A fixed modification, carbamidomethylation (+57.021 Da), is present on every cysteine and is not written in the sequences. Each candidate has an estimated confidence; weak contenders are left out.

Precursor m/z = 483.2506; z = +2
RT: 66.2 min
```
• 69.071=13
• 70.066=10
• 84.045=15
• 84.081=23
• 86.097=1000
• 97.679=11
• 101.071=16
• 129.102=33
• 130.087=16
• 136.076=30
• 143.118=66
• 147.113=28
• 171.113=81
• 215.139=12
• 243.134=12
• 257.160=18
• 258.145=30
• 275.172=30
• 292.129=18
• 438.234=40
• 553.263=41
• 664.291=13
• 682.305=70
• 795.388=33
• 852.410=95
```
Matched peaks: {"imm. L/I": 86.097, "y7": 852.410, "b2": 171.113, "y5": 682.305, "a2": 143.118, "y4": 553.263, "y3": 438.234, "y1-H2O": 129.102, "y6": 795.388, "y2": 275.172, "y2-NH3": 258.145, "imm. Y": 136.076, "y1": 147.113, "imm. K-NH3": 84.081, "internal-YQ": 292.129, "y2-H2O": 257.160, "y1-NH3": 130.087, "imm. Q": 101.071, "imm. E-H2O": 84.045, "y5-H2O": 664.291, "internal-IE": 243.134, "internal-IE-CO": 215.139}
Putative peptide: LGIEDYQK
Probability correct: 99%
Not ruled out: n/a
PTMs: none
Molecular formula: C43H68N10O15
Calculated mass: 964.4866 Da
Backbone bonds with an ion: 7 of 7
Protein match: Dehydrogenase-like protein (LtaPh_2510800, A0A640KNF0)
Precursor neutral mass: 964.487 Da
Stretches of unproven order: none

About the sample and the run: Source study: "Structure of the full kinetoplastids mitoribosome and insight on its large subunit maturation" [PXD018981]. The study's record names Leishmania tarentolae and Trypanosoma cruzi cruzi. The proteins were cleaved with trypsin. Instrument: Q Exactive (fragmentation by HCD).